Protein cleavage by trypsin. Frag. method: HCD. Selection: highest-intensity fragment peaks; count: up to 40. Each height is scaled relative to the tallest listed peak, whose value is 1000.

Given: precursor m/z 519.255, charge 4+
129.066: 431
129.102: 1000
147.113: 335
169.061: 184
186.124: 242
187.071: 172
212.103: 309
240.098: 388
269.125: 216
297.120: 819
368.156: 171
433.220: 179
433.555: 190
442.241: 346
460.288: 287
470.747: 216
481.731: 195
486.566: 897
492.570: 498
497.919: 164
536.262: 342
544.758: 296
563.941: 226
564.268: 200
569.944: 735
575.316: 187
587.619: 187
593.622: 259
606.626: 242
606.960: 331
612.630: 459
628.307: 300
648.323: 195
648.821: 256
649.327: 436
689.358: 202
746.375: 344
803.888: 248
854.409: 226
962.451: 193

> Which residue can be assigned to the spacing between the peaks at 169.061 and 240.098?
The gap comes to 71.037. The residue that fits is alanine (A), residue mass 71.037.

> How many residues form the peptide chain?
21 residues in total.

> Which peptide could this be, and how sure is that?
1) [Gln->pyro-Glu]-QGAGATNGKDKTSGENDGQKK 0.90

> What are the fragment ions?
129.102: y1-H2O
147.113: y1
169.061: b2
212.103: a3
240.098: b3
269.125: a4
297.120: b4
368.156: b5
460.288: y4
481.731: y9^2
497.919: y14^3
575.316: y5
689.358: y6
746.375: y14^2
962.451: y9

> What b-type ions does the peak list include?
b2, b3, b4 and b5.

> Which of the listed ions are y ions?
y1, y4, y5, y6, y9 and y14.

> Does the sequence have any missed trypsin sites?
Cleavage did not occur after K9, K11 and K20; the total is 3.